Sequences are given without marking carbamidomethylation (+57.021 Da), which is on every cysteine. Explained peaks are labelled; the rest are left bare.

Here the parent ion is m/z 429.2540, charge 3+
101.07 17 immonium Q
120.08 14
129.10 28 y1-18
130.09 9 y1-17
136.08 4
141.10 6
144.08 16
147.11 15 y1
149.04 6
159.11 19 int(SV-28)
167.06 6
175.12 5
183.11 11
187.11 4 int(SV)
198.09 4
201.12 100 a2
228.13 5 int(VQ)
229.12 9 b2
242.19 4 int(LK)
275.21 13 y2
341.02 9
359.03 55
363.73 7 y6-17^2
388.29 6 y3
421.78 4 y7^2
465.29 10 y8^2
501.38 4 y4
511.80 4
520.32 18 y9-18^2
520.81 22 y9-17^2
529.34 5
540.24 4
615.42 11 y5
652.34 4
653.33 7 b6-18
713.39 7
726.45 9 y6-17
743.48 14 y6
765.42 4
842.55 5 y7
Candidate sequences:
1) DLQSVQNLLKK | secure, 99%
Modifications: none | Calculated monoisotopic mass: 1284.7402 Da | Precursor mass error: +0.0 ppm | Share of listed intensity explained: 68% | Bond coverage: 9 of 10 | Source protein: Spectrin alpha chain, erythrocytic 1 (Spta1, P08032) | Location: 1742-1752

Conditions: Material from Mus musculus was analysed. Recorded for this sample: genotype: wild type; material: heart; extract: integral membrane fraction (carbonate-extracted); time: adult. Proteins were subjected to digestion with trypsin.